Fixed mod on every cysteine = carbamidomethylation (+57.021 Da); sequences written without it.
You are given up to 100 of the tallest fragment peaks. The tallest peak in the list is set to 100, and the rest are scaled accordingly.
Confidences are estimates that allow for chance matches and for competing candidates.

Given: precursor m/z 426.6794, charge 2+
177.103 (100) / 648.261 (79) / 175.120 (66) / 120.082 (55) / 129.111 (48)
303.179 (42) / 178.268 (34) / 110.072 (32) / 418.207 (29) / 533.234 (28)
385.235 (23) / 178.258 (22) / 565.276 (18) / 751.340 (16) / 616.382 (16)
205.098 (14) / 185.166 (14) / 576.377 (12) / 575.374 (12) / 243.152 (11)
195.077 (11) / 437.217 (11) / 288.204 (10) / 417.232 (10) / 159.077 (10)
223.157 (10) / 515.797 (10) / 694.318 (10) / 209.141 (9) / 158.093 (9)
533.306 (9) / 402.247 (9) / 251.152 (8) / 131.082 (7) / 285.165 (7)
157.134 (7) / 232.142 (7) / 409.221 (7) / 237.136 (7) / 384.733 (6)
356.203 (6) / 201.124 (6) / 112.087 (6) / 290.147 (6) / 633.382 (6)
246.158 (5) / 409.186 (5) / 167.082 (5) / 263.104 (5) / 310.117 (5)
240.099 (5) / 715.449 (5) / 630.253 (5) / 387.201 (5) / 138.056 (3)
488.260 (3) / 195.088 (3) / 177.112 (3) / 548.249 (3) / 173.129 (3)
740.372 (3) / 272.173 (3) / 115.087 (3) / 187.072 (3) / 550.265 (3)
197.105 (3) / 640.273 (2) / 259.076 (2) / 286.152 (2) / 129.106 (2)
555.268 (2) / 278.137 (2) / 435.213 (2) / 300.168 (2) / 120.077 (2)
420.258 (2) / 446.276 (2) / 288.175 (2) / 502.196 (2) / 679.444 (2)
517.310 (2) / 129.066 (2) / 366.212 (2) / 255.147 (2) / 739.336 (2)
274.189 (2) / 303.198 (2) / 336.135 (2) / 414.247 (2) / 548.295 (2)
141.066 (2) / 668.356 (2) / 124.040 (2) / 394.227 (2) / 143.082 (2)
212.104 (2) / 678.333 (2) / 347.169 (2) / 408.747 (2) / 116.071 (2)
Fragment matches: 175.12 [y1 +R]; 246.16 [y2 +A]; 303.18 [y3 +G]; 418.21 [y4 +D]; 533.23 [y5 +D]; 648.26 [y6 +D]; 205.10 [b2 +GF]; 158.09 [y1-NH3]; 286.15 [y3-NH3]; 630.25 [y6-H2O]; 177.10 [a2]; 129.07 [int. GA]; 263.10 [int. FD]; 112.09 [imm R-NH3]; 120.08 [imm F]
Sequences that fit:
#1 GFDDDGAR (confidence 0.99)
Modified residues: none
Chemical formula: C34H49N11O15
Intensity explained: 44%
Backbone bonds with an ion: 6 of 7
Source protein: Thioredoxin (trxA2, Q2K362)
Location: 287-294
Neutral mass: 851.344 Da
Order not fixed by the main ion series: G1-F2

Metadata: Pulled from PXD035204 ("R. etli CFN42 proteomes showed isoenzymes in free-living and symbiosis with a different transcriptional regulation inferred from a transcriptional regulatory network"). Sample source (organism): Rhizobium etli CFN 42. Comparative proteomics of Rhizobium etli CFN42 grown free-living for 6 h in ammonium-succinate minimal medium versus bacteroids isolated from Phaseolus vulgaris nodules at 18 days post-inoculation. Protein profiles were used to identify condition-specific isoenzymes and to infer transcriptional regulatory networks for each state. Proteins were cut into peptides with trypsin. The fragmentation method was HCD, and the measurements were made on LTQ.